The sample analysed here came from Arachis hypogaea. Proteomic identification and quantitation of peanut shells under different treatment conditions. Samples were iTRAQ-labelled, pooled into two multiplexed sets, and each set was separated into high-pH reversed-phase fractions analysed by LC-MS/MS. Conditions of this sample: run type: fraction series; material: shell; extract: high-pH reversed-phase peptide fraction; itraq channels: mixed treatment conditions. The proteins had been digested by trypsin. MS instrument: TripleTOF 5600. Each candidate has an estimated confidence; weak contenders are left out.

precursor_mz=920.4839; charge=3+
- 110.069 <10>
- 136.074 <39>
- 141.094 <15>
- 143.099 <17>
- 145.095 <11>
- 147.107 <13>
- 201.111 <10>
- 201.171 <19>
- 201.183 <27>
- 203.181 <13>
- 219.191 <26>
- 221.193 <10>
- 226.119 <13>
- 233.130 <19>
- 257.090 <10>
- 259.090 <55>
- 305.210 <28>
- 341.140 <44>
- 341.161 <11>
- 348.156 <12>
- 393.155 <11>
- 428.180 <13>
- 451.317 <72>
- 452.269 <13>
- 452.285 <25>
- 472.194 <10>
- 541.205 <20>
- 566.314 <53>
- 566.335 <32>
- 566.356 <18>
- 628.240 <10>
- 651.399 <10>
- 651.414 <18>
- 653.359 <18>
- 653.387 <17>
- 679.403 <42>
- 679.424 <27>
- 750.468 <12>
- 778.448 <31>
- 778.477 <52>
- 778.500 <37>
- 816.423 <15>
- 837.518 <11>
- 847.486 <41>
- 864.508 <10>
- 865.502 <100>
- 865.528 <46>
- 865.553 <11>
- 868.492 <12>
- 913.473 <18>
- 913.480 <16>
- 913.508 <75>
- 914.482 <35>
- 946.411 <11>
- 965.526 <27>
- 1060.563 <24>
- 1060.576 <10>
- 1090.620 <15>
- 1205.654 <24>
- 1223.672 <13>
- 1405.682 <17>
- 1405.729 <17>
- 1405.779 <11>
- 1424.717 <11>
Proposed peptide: [iTRAQ8plex]-FNIVSPGADMSIYFPYSDK[iTRAQ8plex] (prob. 99%)
Mods: an iTRAQ 8-plex tag on the N-terminus and an iTRAQ 8-plex tag on K19 | Calculated mass: 2758.4138 Da | Error: +5.8 ppm | Share of listed intensity explained: 43% | Measured neutral mass: 2758.430 Da
Peak assignments:
- 110.069 <10> <none>
- 136.074 <39> <imm(Y)>
- 141.094 <15> <none>
- 143.099 <17> <none>
- 145.095 <11> <none>
- 147.107 <13> <none>
- 201.111 <10> <none>
- 201.171 <19> <none>
- 201.183 <27> <none>
- 203.181 <13> <none>
- 219.191 <26> <none>
- 221.193 <10> <none>
- 226.119 <13> <PGA internal>
- 233.130 <19> <none>
- 257.090 <10> <none>
- 259.090 <55> <none>
- 305.210 <28> <none>
- 341.140 <44> <none>
- 341.161 <11> <none>
- 348.156 <12> <PYS internal>
- 393.155 <11> <none>
- 428.180 <13> <none>
- 451.317 <72> <y1>
- 452.269 <13> <none>
- 452.285 <25> <b1>
- 472.194 <10> <none>
- 541.205 <20> <none>
- 566.314 <53> <b2>
- 566.335 <32> <none>
- 566.356 <18> <y2>
- 628.240 <10> <none>
- 651.399 <10> <none>
- 651.414 <18> <a3>
- 653.359 <18> <none>
- 653.387 <17> <y3>
- 679.403 <42> <b3>
- 679.424 <27> <none>
- 750.468 <12> <none>
- 778.448 <31> <none>
- 778.477 <52> <b4>
- 778.500 <37> <none>
- 816.423 <15> <none>
- 837.518 <11> <a5>
- 847.486 <41> <b5-H2O>
- 864.508 <10> <none>
- 865.502 <100> <b5>
- 865.528 <46> <none>
- 865.553 <11> <none>
- 868.492 <12> <none>
- 913.473 <18> <none>
- 913.480 <16> <y5>
- 913.508 <75> <none>
- 914.482 <35> <prec-H2O³⁺>
- 946.411 <11> <none>
- 965.526 <27> <none>
- 1060.563 <24> <y6>
- 1060.576 <10> <none>
- 1090.620 <15> <b8>
- 1205.654 <24> <b9>
- 1223.672 <13> <none>
- 1405.682 <17> <none>
- 1405.729 <17> <b11-H2O>
- 1405.779 <11> <none>
- 1424.717 <11> <none>